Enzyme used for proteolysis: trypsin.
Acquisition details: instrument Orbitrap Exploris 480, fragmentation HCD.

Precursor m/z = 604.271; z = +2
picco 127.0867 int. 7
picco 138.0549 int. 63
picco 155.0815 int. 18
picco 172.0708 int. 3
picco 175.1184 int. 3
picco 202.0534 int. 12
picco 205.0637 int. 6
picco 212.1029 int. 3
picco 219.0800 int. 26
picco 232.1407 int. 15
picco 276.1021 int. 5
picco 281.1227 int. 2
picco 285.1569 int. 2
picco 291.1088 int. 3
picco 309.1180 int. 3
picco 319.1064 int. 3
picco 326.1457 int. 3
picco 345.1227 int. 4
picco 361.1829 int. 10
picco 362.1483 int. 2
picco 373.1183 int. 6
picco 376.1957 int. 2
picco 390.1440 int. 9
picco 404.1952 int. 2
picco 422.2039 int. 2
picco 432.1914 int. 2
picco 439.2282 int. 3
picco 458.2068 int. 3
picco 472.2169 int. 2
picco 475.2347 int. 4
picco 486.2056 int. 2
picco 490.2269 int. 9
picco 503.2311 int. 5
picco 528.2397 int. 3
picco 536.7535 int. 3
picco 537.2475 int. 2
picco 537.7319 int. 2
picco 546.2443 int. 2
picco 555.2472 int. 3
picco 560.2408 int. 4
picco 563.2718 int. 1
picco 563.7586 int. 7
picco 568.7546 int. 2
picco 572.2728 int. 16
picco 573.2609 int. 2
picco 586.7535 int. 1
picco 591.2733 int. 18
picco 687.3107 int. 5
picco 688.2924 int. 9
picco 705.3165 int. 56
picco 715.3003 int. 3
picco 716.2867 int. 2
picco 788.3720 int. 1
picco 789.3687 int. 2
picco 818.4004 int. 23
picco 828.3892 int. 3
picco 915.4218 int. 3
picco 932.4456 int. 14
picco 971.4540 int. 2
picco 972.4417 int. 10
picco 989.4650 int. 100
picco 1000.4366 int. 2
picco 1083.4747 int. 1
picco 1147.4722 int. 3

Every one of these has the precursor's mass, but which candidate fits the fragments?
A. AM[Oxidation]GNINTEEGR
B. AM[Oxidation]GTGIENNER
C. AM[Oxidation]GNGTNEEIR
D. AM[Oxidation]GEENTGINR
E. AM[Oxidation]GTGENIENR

The answer is AM[Oxidation]GNINTEEGR, option A. Tally of matched b and y ions: 14 for A, 6 for B, 8 for C, 6 for D and 6 for E.

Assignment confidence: 99%
Peak annotations:
155.08	b2-CH4SO
172.07	internal GN
175.12	y1
205.06	internal M[Oxidation]G
212.10	b3-CH4SO
219.08	b2
232.14	y2
276.10	b3
285.16	internal GNI
319.11	internal M[Oxidation]GN
326.15	b4-CH4SO
361.18	y3
362.15	a4
373.12	b4-NH3
390.14	b4
432.19	internal M[Oxidation]GNI
439.23	b5-CH4SO
472.22	y4-H2O
475.23	a5
486.21	b5-NH3
490.23	y4
503.23	b5
536.75	y10-CH4SO(2+)
560.24	y10-NH3(2+)
568.75	y10(2+)
572.27	precursor-CH4SO(2+)
573.26	y5-H2O
591.27	y5
687.31	y6-H2O
688.29	y6-NH3
705.32	y6
818.40	y7
915.42	y8-NH3
932.45	y8
971.45	y9-H2O
972.44	y9-NH3
989.47	y9